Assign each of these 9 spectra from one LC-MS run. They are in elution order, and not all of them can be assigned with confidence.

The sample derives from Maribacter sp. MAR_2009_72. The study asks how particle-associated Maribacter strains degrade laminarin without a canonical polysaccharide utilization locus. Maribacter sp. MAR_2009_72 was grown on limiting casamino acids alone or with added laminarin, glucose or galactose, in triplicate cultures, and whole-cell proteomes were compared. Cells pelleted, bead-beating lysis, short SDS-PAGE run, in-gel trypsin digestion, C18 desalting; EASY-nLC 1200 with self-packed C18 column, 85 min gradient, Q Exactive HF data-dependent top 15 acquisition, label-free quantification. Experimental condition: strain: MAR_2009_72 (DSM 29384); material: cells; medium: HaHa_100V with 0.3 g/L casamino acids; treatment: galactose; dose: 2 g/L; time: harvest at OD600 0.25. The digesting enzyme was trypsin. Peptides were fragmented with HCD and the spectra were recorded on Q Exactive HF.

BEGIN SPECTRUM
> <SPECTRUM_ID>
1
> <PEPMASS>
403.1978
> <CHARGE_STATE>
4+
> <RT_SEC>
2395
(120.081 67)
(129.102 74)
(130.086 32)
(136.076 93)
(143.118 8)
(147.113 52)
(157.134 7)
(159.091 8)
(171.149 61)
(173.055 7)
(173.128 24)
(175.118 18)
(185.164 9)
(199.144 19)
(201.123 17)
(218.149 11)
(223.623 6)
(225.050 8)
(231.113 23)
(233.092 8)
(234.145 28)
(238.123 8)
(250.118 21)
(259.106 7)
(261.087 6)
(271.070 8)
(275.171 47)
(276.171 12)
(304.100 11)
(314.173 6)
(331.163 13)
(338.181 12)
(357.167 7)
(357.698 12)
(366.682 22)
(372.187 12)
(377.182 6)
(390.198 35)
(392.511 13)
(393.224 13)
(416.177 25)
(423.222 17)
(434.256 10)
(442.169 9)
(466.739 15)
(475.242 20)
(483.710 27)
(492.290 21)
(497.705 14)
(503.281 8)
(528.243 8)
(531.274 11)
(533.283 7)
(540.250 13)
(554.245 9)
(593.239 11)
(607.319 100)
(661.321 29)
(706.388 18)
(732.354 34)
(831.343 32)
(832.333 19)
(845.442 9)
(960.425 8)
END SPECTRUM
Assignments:
| m/z | ion |
|---|---|
| 120.08 | immonium F |
| 129.10 | y1-H2O |
| 130.09 | y1-NH3 |
| 136.08 | immonium Y |
| 147.11 | y1 |
| 201.12 | y2-NH3 |
| 218.15 | y2 |
| 275.17 | y3 |
| 276.17 | b2 |
| 372.19 | y4-H2O |
| 390.20 | y4 |
| 416.18 | b7++ |
| 497.71 | b8++ |
| 503.28 | y5 |
| 554.25 | b9++ |
| 831.34 | b7 |
Matches:
  FKDMGDHYLLN[+0.9840]GAK - 0.90
Chemical formula: C72H108N18O22S | Backbone bonds with an ion: 8 of 13 | Protein: glutaryl-CoA dehydrogenase (ETF) (CJ263_05320, A0A223V3I4) | Precursor neutral mass: 1608.762 Da

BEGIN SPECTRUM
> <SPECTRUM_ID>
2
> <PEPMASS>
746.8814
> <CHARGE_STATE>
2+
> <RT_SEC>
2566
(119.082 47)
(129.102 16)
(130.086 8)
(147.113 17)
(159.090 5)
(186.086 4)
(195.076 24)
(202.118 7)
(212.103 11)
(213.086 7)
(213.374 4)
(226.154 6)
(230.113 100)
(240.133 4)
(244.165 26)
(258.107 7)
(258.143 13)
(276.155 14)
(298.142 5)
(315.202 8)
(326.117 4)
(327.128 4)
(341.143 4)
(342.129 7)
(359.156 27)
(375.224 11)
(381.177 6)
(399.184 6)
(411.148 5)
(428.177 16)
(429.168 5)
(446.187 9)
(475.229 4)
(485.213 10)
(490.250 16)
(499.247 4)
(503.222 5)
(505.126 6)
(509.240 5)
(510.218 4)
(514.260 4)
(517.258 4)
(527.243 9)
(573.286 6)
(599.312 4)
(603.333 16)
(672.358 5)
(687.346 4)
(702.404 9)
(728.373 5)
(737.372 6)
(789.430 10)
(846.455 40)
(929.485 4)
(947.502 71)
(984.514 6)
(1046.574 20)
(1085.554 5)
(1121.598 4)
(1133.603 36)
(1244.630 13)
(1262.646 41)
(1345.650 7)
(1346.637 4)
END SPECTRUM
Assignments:
| m/z | ion |
|---|---|
| 129.10 | y1-H2O |
| 130.09 | y1-NH3 |
| 147.11 | y1 |
| 202.12 | a2 |
| 212.10 | b2-H2O |
| 213.09 | b2-NH3 |
| 230.11 | b2 |
| 258.11 | int QE |
| 258.14 | y2-H2O |
| 276.16 | y2 |
| 341.14 | b3-H2O |
| 342.13 | b3-NH3 |
| 359.16 | b3 |
| 375.22 | y3 |
| 428.18 | b4-H2O |
| 446.19 | b4 |
| 490.25 | y4 |
| 527.24 | b5-H2O |
| 603.33 | y5 |
| 687.35 | y13-NH3++ |
| 702.40 | y6 |
| 737.37 | precursor-H2O++ |
| 789.43 | y7 |
| 846.46 | y8 |
| 929.49 | y9-H2O |
| 947.50 | y9 |
| 1046.57 | y10 |
| 1133.60 | y11 |
| 1244.63 | y12-H2O |
| 1262.65 | y12 |
| 1345.65 | b13 |
Matches:
  TQESVTGSVLDVEK via the M+1 peak - 0.99
Chemical formula: C62H106N16O26 | Backbone bonds with an ion: 12 of 13 | Precursor neutral mass: 1491.748 Da (M+1 peak)

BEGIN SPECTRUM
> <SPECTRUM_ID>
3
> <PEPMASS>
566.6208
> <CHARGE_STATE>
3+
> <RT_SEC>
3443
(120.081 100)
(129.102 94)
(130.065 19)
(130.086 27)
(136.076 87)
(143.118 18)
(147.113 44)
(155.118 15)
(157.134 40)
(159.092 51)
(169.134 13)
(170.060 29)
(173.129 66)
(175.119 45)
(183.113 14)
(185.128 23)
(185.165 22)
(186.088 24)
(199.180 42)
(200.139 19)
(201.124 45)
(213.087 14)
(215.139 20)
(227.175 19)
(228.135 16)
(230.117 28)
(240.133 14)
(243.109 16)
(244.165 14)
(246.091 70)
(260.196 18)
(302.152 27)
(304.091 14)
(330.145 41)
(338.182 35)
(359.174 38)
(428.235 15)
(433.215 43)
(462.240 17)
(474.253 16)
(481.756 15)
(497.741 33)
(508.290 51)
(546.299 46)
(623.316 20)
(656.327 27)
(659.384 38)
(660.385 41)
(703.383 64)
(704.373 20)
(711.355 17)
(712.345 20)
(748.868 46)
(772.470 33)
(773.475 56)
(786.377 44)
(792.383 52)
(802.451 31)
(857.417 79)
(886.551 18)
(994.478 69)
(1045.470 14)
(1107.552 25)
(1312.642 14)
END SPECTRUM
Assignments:
| m/z | ion |
|---|---|
| 120.08 | immonium F |
| 136.08 | immonium Y |
| 173.13 | a2 |
| 175.12 | y1 |
| 183.11 | b2-H2O |
| 186.09 | int GQ |
| 201.12 | b2 |
| 240.13 | b3-H2O |
| 243.11 | int GQG |
| 497.74 | y8++ |
| 508.29 | y4 |
| 623.32 | y5 |
| 656.33 | y11++ |
| 703.38 | b7 |
| 711.36 | y12-H2O++ |
| 748.87 | y13++ |
| 786.38 | y6 |
| 792.38 | y14++ |
| 857.42 | y7 |
| 994.48 | y8 |
| 1107.55 | y9 |
Matches:
  LSGQGFLHAYDYLGR via the M+1 peak - 0.99
Chemical formula: C78H113N21O22 | Backbone bonds with an ion: 10 of 14 | Precursor neutral mass: 1696.841 Da (M+1 peak)

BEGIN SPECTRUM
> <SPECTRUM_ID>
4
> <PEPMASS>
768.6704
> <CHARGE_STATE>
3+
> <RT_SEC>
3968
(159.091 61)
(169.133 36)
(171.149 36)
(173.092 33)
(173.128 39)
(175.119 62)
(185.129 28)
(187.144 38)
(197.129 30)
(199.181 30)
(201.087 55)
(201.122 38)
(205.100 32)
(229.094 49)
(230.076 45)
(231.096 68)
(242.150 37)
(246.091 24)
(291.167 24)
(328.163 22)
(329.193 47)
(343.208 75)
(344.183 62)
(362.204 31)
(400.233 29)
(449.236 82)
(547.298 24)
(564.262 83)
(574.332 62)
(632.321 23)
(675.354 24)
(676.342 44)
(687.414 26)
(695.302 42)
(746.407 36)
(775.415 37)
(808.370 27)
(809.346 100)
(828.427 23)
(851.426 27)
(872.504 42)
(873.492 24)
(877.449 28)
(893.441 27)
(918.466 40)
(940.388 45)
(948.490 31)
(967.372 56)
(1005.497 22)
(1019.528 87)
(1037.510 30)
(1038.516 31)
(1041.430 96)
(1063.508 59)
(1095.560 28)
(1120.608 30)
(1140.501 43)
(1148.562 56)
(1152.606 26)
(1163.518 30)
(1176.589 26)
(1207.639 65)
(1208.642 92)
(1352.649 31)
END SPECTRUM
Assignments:
| m/z | ion |
|---|---|
| 173.09 | a2 |
| 201.09 | b2 |
| 291.17 | y3 |
| 362.20 | y4 |
| 449.24 | y5 |
| 564.26 | y6 |
| 695.30 | y7 |
| 809.35 | y8 |
| 940.39 | y9 |
| 967.37 | b8 |
| 1041.43 | y10 |
| 1140.50 | y11 |
Matches:
  AEFDQFNDPVVTMNMN[+0.9840]SAGSK via the M+1 peak - 0.80
  anything else - 0.20
Precursor neutral mass: 2302.989 Da (M+1 peak)

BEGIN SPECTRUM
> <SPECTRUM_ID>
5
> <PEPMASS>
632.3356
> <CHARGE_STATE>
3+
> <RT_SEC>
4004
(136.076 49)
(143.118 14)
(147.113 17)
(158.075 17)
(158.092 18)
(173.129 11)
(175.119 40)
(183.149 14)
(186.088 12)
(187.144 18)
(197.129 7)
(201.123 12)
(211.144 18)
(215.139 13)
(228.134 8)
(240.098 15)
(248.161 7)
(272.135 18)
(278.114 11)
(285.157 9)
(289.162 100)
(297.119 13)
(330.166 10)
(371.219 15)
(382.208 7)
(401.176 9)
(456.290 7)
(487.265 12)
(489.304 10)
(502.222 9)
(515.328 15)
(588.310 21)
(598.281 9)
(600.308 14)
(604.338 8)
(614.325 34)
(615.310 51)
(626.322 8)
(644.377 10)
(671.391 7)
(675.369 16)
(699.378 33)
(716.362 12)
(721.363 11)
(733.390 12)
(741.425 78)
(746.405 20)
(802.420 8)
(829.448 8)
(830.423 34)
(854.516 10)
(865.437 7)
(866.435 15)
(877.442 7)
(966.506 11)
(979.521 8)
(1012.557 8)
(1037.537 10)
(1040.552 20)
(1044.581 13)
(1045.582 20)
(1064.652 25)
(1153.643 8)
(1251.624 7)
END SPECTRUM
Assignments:
| m/z | ion |
|---|---|
| 136.08 | immonium Y |
| 147.11 | y1 |
| 201.12 | y2-NH3 |
| 240.10 | b2-H2O |
| 297.12 | b3-H2O |
| 626.32 | y11++ |
| 716.36 | y6 |
| 733.39 | y13++ |
| 829.45 | y7 |
| 966.51 | y8 |
| 1037.54 | y9 |
Matches:
  EQGITIDVAHIYFSTAK via the M+2 peak - 0.90
Chemical formula: C86H133N21O27 | Backbone bonds with an ion: 7 of 16 | Precursor neutral mass: 1893.985 Da (M+2 peak)

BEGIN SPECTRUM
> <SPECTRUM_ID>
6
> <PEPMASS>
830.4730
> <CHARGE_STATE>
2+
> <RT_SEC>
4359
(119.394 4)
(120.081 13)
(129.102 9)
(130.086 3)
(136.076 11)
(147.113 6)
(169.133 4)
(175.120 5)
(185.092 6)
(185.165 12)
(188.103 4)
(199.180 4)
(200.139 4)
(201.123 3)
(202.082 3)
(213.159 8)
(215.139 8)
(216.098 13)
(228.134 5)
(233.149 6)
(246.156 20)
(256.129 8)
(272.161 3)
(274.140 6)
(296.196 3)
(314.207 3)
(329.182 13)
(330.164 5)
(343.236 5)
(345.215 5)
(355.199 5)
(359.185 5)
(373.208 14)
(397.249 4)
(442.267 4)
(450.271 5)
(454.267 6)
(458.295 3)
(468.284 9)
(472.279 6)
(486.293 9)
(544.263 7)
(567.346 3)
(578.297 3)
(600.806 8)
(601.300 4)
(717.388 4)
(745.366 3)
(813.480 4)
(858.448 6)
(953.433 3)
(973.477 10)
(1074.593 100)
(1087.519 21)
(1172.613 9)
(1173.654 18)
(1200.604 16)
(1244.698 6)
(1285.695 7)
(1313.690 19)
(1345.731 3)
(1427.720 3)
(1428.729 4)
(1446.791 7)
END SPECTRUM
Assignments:
| m/z | ion |
|---|---|
| 120.08 | immonium F |
| 175.12 | y1 |
| 185.17 | a2 |
| 213.16 | b2 |
| 215.14 | int IT |
| 246.16 | y2 |
| 256.13 | int TTA-H2O |
| 272.16 | int TAV |
| 274.14 | int TTA |
| 296.20 | b3-H2O |
| 314.21 | b3 |
| 373.21 | int TTAV |
| 458.30 | a5 |
| 468.28 | b5-H2O |
| 486.29 | b5 |
| 567.35 | b6-H2O |
| 717.39 | y7 |
| 1074.59 | y10 |
| 1173.65 | y11 |
| 1244.70 | y12 |
| 1446.79 | y14 |
Matches:
  VITTAVPFLTIAADAR via the M+1 peak - 0.99
Chemical formula: C76H127N19O22 | Backbone bonds with an ion: 8 of 15 | Precursor neutral mass: 1658.931 Da (M+1 peak)

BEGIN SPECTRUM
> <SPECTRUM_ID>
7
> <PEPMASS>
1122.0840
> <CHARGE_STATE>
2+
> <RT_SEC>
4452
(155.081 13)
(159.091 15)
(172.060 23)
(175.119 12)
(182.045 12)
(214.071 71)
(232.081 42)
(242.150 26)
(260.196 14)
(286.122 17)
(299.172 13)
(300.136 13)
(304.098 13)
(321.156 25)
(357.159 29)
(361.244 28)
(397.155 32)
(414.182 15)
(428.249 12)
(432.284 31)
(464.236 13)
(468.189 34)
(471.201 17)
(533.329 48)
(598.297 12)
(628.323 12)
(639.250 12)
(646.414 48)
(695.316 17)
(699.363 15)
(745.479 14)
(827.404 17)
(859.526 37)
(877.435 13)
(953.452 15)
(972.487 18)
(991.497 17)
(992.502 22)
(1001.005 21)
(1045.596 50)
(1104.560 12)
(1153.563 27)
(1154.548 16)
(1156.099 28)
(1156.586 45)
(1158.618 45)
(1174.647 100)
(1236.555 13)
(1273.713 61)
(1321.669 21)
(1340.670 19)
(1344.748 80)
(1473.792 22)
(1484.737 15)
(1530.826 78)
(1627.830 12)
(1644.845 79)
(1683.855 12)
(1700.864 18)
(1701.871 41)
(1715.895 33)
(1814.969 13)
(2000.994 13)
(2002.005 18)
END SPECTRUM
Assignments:
| m/z | ion |
|---|---|
| 155.08 | int GP |
| 159.09 | immonium W |
| 242.15 | b2 |
| 260.20 | y2 |
| 286.12 | int GPM |
| 299.17 | b3 |
| 300.14 | int PMA |
| 357.16 | int GPMA |
| 361.24 | y3 |
| 414.18 | int QGPM |
| 428.25 | int NVLT |
| 432.28 | y4 |
| 471.20 | int PMANG |
| 533.33 | y5 |
| 598.30 | b6 |
| 646.41 | y6 |
| 695.32 | b7-NH3 |
| 745.48 | y7 |
| 859.53 | y8 |
| 972.49 | y18++ |
| 992.50 | y19-NH3++ |
| 1001.01 | y19++ |
| 1045.60 | y9 |
| 1174.65 | y10 |
| 1273.71 | y11 |
| 1344.75 | y12 |
| 1473.79 | y13 |
| 1530.83 | y14 |
| 1627.83 | y15-NH3 |
| 1644.85 | y15 |
| 1715.90 | y16 |
| 2000.99 | y19 |
| 2002.01 | y19 iso1 |
Matches:
  LQGPMANGEAVEWNVLTATLK via the M+1 peak - 0.99
Chemical formula: C99H160N26O31S | Backbone bonds with an ion: 17 of 20 | Precursor neutral mass: 2242.153 Da (M+1 peak)

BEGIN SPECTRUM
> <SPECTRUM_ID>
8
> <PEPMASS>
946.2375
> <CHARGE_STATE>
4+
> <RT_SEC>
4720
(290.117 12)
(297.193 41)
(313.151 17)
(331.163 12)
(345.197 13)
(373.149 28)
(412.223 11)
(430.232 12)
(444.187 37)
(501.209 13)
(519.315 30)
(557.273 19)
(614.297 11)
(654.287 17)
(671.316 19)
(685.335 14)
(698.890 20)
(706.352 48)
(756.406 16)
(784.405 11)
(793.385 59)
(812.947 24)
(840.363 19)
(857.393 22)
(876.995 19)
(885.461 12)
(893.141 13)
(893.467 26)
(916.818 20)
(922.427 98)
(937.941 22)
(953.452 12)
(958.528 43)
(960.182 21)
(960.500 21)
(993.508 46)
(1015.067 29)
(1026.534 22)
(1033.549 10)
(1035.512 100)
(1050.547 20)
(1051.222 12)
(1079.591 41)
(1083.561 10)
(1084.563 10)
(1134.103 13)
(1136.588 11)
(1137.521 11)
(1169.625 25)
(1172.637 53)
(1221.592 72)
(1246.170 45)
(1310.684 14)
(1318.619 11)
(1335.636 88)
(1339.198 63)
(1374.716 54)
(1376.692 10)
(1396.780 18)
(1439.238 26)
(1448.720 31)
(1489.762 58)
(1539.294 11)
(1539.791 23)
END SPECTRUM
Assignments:
| m/z | ion |
|---|---|
| 290.12 | int GMT |
| 313.15 | int PTN |
| 331.16 | int TGTA |
| 519.32 | y9++ |
| 614.30 | b7-H2O |
| 685.34 | b8-H2O |
| 698.89 | y12++ |
| 756.41 | y13++ |
| 784.41 | b9-H2O |
| 812.95 | y14++ |
| 877.00 | y15++ |
| 885.46 | b10-H2O |
| 893.14 | y22+++ |
| 916.82 | y23+++ |
| 958.53 | y16++ |
| 993.51 | y25+++ |
| 1015.07 | y17++ |
| 1026.53 | y26+++ |
| 1079.59 | y18++ |
| 1136.59 | y30+++ |
| 1172.64 | y19++ |
| 1246.17 | y20++ |
| 1310.68 | y21++ |
| 1339.20 | y22++ |
| 1374.72 | y23++ |
| 1396.78 | y12 |
| 1439.24 | y24++ |
| 1489.76 | y25++ |
| 1539.29 | y26++ |
| 1539.79 | y26++ iso1 |
Matches:
  LAGMTGTAVTEAGEFWEIYKLDVMEIPTNRPIAR via the M+2 peak - 0.99
Chemical formula: C169H267N43O51S2 | Backbone bonds with an ion: 17 of 33 | Precursor neutral mass: 3780.921 Da (M+2 peak)

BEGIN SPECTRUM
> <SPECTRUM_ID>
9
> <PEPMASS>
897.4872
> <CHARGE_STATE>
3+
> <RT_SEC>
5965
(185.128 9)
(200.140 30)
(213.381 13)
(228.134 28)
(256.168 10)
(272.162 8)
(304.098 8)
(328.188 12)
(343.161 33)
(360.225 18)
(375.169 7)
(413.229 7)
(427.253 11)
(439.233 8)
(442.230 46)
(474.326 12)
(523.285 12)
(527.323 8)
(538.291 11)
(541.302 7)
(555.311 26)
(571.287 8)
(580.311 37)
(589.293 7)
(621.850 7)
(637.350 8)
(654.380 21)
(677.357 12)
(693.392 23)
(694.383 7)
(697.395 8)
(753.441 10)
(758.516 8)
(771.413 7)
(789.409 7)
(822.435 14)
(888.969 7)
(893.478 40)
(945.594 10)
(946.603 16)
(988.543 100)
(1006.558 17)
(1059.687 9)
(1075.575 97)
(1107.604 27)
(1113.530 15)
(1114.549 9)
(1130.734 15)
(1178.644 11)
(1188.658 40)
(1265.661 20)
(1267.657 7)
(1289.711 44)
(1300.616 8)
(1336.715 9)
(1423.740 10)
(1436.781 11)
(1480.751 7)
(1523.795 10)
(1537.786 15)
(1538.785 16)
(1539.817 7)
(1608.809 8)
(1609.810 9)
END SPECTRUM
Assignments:
| m/z | ion |
|---|---|
| 185.13 | int LA |
| 200.14 | a2 |
| 228.13 | b2 |
| 256.17 | int VVG |
| 272.16 | int TGL |
| 328.19 | int IDV |
| 343.16 | b3 |
| 360.23 | y3 |
| 427.25 | int DVIV |
| 442.23 | b4 |
| 523.29 | y4 |
| 538.29 | b5-NH3 |
| 555.31 | b5 |
| 580.31 | y5 |
| 637.35 | b6-NH3 |
| 654.38 | b6 |
| 693.39 | y6 |
| 753.44 | b7 |
| 822.44 | y7 |
| 893.48 | y8 |
| 988.54 | y9-H2O |
| 1006.56 | y9 |
| 1107.60 | y10 |
| 1178.64 | y11 |
| 1265.66 | y12 |
| 1336.72 | y13 |
| 1423.74 | y14 |
| 1480.75 | y15 |
| 1537.79 | y16 |
| 1538.79 | y16 iso1 |
| 1608.81 | y17 |
| 1609.81 | y17 iso1 |
Matches:
  NIDVIVVGTGLAGGSASATLAELGYNVK via the M+1 peak - 0.99
Chemical formula: C118H197N31O40 | Backbone bonds with an ion: 21 of 27 | Precursor neutral mass: 2689.440 Da (M+1 peak)